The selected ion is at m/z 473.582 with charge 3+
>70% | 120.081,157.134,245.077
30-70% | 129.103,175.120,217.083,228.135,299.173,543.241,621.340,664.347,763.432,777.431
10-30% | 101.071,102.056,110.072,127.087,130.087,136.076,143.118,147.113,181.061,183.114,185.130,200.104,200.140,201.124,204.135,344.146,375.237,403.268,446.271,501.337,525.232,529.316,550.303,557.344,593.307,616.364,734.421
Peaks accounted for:
101.071: immonium Q
102.056: immonium E
129.103: y(1)-H2O
130.087: y(1)-NH3
147.113: y(1)
204.135: y(2)
217.083: a(2)
245.077: b(2)
299.173: int. VQA
344.146: b(3)
375.237: y(3)
446.271: y(4)
525.232: b(5)-H2O
543.241: b(5)
593.307: y(5)
664.347: y(6)
777.431: y(7)
ID: DEVQAVIAM[Oxidation]AK[Carbamyl]GK (good)
Elemental formula: C59H103N17O21S | Cleavages seen: 10 of 12 | Taxon: Enterobacter cloacae | Measured neutral mass: 1417.724 Da | Order taken from the database: D1-E2, Q4-A5

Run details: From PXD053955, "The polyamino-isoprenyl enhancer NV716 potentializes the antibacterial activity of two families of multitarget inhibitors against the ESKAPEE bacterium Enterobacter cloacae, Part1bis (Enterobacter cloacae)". The sample was obtained from Enterobacter cloacae. Recorded for this sample: strain: ATCC 23355; material: cell lysate; extract: streptavidin enrichment of click-labelled proteins. Proteolysis: trypsin. Instrument used: Q Exactive Plus. Fragments with a clear isotope pattern were recalculated as singly charged ions.